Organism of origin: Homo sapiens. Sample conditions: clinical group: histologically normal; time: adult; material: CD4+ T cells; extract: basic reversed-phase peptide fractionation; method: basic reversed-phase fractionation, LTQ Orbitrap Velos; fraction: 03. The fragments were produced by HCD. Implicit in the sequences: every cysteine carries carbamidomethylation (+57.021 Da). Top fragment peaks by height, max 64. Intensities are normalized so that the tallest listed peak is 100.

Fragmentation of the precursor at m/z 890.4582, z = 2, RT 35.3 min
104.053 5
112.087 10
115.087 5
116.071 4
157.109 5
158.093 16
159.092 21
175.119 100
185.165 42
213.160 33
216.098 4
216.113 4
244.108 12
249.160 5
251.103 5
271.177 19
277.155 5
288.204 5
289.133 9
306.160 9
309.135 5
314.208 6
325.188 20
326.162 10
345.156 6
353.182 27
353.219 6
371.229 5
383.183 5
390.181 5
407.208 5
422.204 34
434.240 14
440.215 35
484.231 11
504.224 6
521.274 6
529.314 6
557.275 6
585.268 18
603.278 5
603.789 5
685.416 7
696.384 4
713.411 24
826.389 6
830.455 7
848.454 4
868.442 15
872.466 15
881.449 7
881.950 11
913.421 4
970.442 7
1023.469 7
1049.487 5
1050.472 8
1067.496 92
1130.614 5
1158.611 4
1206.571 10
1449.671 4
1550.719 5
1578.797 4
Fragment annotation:
| m/z | ion |
|---|---|
| 175.119 | y1 |
| 306.160 | y2 |
| 407.208 | y3 |
| 826.389 | y7 |
| 913.421 | y8 |
| 970.442 | y9 |
| 1067.496 | y10 |
| 213.160 | b2 |
| 314.208 | b3 |
| 371.229 | b4 |
| 713.411 | b6 |
| 1158.611 | b11 |
| 157.109 | y1-H2O |
| 158.093 | y1-NH3 |
| 289.133 | y2-NH3 |
| 390.181 | y3-NH3 |
| 504.224 | y4-NH3 |
| 1049.487 | y10-H2O |
| 1050.472 | y10-NH3 |
| 1206.571 | y11-NH3 |
| 603.789 | y11-NH3²⁺ |
| 1449.671 | y13-NH3 |
| 1550.719 | y14-NH3 |
| 353.219 | b4-H2O |
| 696.384 | b6-NH3 |
| 185.165 | a2 |
| 685.416 | a6 |
| 1130.614 | a11 |
| 881.449 | precursor-H2O²⁺ |
| 216.098 | int(TN) |
| 216.113 | int(GW-CO) |
| 244.108 | int(GW) |
| 345.156 | int(TGW) |
| 104.053 | imm. M |
| 112.087 | imm. R-NH3 |
| 159.092 | imm. W |
| 881.950 | precursor-H2O²⁺+i |
Best hit: VLTGWRPGSGFTNTMR (prob. 90%)
Formula: C78H122N24O22S; Error: +7.4 ppm; Matched intensity: 63%; Backbone bonds with an ion: 11 of 15; Protein match: Pyruvate kinase PKM (PKM, P14618); Organism: Homo sapiens; Neutral mass: 1778.902 Da; Order not shown by the fragments: V1-L2, W5-R6, G10-F11, T12-N13